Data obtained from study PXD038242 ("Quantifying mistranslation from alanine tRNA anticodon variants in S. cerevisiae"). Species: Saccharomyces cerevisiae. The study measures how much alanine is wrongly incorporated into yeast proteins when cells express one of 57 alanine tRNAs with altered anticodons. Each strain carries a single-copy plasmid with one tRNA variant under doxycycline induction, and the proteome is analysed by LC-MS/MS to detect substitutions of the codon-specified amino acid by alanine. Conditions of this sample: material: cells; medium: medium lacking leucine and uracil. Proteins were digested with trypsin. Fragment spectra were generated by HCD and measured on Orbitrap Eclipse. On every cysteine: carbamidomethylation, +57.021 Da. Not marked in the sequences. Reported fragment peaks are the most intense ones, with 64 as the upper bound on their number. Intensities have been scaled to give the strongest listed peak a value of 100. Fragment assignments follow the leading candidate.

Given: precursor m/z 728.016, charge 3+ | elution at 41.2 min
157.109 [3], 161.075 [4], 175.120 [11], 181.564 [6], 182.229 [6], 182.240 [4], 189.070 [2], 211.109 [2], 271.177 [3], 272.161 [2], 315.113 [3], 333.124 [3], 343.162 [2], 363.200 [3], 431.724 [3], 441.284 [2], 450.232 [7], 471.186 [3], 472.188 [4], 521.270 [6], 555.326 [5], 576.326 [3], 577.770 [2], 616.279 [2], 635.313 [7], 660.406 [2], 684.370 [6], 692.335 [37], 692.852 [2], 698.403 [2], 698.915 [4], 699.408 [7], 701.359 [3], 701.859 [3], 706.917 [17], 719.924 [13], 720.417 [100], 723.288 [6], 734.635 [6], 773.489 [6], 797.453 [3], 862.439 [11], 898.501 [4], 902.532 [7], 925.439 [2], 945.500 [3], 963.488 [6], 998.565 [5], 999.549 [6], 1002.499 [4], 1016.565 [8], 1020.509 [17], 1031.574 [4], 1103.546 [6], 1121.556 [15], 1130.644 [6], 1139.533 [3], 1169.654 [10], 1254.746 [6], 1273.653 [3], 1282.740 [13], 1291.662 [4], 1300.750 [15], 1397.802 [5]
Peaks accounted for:
157.109,y1-H2O
161.075,a2
175.120,y1
189.070,b2
315.113,b4-H2O
333.124,b4
363.200,y3
431.724,y8++
450.232,y4
521.270,y5
635.313,y6
692.335,y7
701.359,y13-H2O++
701.859,y13-H2O++ iso1
862.439,y8
963.488,y9
1002.499,y10-H2O
1020.509,y10
1103.546,y11-H2O
1121.556,y11
1273.653,y12-H2O
1291.662,y12
First choice: GMGSIDAMQK[Acetyl]TGTK[Acetyl]GNASTSR
Probability: 90%
Lower-ranked matches: none close
Mods: acetylation on K10 and acetylation on K14; Calculated mass: 2181.0154 Da; Share of listed intensity explained: 34%; Cleavages seen: 13 of 20; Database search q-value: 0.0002; Residues whose order the peaks leave open: G1-M2, G3-S4, I5-Q9, T19-S20